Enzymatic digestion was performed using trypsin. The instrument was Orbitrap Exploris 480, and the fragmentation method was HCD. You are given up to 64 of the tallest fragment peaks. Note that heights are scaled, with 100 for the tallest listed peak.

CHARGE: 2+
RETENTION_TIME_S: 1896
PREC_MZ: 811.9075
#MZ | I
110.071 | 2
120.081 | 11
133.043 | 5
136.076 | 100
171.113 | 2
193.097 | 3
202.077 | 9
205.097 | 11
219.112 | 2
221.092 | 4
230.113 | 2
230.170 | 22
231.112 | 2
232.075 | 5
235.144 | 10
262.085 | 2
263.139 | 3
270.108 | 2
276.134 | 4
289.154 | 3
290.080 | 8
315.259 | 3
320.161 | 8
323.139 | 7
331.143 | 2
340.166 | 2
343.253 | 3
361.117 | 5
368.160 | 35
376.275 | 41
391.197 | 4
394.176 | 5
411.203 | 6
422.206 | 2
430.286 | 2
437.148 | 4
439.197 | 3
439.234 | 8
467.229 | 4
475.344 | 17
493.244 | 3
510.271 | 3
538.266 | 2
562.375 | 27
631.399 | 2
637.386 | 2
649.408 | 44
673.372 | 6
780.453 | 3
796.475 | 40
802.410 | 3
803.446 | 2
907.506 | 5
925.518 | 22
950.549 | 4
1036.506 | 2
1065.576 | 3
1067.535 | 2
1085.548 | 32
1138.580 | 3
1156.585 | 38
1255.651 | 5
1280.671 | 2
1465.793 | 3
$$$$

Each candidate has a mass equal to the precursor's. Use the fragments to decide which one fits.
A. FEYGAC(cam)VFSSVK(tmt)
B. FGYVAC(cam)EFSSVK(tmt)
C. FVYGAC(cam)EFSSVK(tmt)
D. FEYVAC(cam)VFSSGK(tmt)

FGYVAC(cam)EFSSVK(tmt), labeled B. b and y ions matched to peaks: 5 for A, 13 for B, 10 for C and 1 for D.

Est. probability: 0.99
Peak assignments: y1 376.275 | y2 475.344 | y3 562.375 | y4 649.408 | y5 796.475 | y6 925.518 | y7 1085.548 | y8 1156.585 | y9 1255.651 | b2 205.097 | b3 368.160 | b4 467.229 | b5 538.266 | y4-H2O 631.399 | y6-H2O 907.506 | y7-H2O 1067.535 | y8-H2O 1138.580 | a3 340.166 | a4 439.234 | a5 510.271 | int. VA 171.113 | int. GY-CO 193.097 | int. GY 221.092 | int. AC(cam) 232.075 | int. YV-CO 235.144 | int. C(cam)E-CO 262.085 | int. YV 263.139 | int. C(cam)E 290.080 | int. GYV 320.161 | int. VAC(cam) 331.143 | int. AC(cam)E 361.117 | int. GYVA 391.197 | int. C(cam)EF 437.148 | imm F 120.081 | imm C(cam) 133.043 | imm Y 136.076 | cleaved tag 230.170